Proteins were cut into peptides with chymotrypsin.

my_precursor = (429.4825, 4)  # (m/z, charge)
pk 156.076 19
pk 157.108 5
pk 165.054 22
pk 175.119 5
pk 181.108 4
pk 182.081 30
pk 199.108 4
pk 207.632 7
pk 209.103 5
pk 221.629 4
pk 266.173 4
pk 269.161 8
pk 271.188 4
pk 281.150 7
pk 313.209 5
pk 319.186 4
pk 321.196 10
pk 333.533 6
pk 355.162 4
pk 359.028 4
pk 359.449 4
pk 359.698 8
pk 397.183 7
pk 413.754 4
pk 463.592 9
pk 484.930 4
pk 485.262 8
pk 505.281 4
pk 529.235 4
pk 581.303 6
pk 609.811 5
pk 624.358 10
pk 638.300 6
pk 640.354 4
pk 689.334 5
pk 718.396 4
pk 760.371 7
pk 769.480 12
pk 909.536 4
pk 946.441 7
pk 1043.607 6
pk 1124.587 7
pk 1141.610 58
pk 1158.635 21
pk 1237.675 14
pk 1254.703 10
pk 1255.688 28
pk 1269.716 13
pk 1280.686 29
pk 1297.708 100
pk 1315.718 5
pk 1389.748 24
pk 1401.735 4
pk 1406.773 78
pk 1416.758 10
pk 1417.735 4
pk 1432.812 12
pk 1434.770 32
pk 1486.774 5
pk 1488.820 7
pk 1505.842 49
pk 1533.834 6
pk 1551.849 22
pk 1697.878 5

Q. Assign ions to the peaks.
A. 182.081 is y1 +Y; 281.150 is y2 +V; 689.334 is y5 +DRH; 760.371 is y6 +A; 946.441 is y8 +GE; 313.209 is b2 +RR; 157.108 is b2^2; 221.629 is b3^2 +E; 321.196 is b5^2 +AK; 769.480 is b6 +K; 413.754 is b7^2 +G; 319.186 is b8^3 +E; 1141.610 is b10 +AD; 1297.708 is b11 +R; 1434.770 is b12 +H; 1533.834 is b13 +V; 624.358 is b5-17; 505.281 is b9-17^2; 1124.587 is b10-17; 1280.686 is b11-17; 640.354 is b11-18^2; 1416.758 is b12-18; 1417.735 is b12-17; 1269.716 is a11; 1406.773 is a12; 1505.842 is a13

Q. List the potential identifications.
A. RREAKKGEADRHVY
Match probability: 0.99

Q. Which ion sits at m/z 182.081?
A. m/z 182.081 is assigned as y1, that is, the last residue (Y), charge 1+.

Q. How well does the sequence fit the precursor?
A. That is an error of -0.8 ppm, since the calculated m/z is 429.4829.

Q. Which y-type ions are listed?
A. y1, y2, y5, y6 and y8.